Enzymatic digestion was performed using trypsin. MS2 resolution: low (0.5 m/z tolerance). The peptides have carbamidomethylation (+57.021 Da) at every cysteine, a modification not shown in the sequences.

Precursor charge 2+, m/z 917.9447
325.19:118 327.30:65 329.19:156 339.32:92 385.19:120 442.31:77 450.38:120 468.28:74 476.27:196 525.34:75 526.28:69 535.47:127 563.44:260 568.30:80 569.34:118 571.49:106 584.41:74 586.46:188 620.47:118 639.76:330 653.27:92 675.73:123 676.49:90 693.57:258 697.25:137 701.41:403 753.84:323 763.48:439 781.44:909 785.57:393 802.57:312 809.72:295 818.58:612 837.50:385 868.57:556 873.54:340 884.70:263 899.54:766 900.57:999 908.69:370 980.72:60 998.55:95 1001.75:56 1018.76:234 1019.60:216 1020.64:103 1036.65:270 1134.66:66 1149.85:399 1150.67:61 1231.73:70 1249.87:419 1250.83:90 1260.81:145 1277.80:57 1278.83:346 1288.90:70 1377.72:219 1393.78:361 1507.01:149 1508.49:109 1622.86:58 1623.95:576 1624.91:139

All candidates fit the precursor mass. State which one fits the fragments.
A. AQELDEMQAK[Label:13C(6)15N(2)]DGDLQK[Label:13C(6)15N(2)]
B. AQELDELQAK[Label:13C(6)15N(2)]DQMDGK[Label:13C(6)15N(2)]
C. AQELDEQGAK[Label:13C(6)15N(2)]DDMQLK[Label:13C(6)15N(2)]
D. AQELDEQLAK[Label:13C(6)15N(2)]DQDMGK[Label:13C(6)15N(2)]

Choose B, AQELDELQAK[Label:13C(6)15N(2)]DQMDGK[Label:13C(6)15N(2)].

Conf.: very strong
Assigned peaks: y(3) +DGK[Label:13C(6)15N(2)] = 327.30 | y(5) +QM = 586.46 | y(6) +D = 701.41 | y(7) +K[Label:13C(6)15N(2)] = 837.50 | y(8) +A = 908.69 | y(9) +Q = 1036.65 | y(10) +L = 1149.85 | y(11) +E = 1278.83 | y(12) +D = 1393.78 | y(13) +L = 1507.01 | y(14)++ +E = 818.58 | b(3) +AQE = 329.19 | b(4) +L = 442.31 | b(9) = 998.55 | b(10) +K[Label:13C(6)15N(2)] = 1134.66 | b(11) +D = 1249.87 | b(12) +Q = 1377.72 | b(14) +MD = 1623.95 | y(5)-NH3 = 569.34 | y(9)-H2O = 1018.76 | y(11)-H2O = 1260.81 | y(14)-H2O++ = 809.72 | b(7)-H2O = 781.44 | b(9)-H2O = 980.72 | b(11)-H2O = 1231.73 | y(10) M+1 = 1150.67 | b(11) M+1 = 1250.83 | b(14) M+1 = 1624.91